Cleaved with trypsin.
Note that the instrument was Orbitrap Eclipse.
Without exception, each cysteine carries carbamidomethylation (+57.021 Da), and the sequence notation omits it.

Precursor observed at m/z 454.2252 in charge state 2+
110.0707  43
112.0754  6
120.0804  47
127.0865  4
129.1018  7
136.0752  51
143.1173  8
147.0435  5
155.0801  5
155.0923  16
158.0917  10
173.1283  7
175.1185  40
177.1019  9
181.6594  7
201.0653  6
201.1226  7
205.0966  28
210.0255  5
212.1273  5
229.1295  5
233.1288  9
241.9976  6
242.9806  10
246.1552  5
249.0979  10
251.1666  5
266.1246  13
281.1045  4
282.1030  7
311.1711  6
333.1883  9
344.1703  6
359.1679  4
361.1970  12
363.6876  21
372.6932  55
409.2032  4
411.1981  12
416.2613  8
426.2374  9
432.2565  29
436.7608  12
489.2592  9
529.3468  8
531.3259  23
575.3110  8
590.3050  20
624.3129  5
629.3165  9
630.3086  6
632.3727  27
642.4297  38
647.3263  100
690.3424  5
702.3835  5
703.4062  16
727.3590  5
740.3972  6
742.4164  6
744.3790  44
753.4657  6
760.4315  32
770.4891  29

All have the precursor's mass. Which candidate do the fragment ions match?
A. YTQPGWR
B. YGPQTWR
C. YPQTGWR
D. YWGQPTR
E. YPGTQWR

Option E. b and y ions with a match: 4 for A, 5 for B, 5 for C, 3 for D and 7 for E.

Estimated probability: 0.99
Peak labels: 127.0865 -> internal-PG-CO; 136.0752 -> imm Y; 155.0801 -> internal-PG; 158.0917 -> y1-NH3; 175.1185 -> y1; 233.1288 -> a2; 344.1703 -> y2-NH3; 361.1970 -> y2; 363.6876 -> y6-H2O++; 372.6932 -> y6++; 489.2592 -> y3; 590.3050 -> y4; 629.3165 -> y5-H2O; 647.3263 -> y5; 727.3590 -> y6-NH3; 744.3790 -> y6
Apparently also in the isolation window: FGATVVSAR, charge 2, m/z 454.25; its peaks: 205.0966 -> b2; 246.1552 -> y2; 333.1883 -> y3; 432.2565 -> y4; 531.3259 -> y5; 632.3727 -> y6; 703.4062 -> y7; 760.4315 -> y8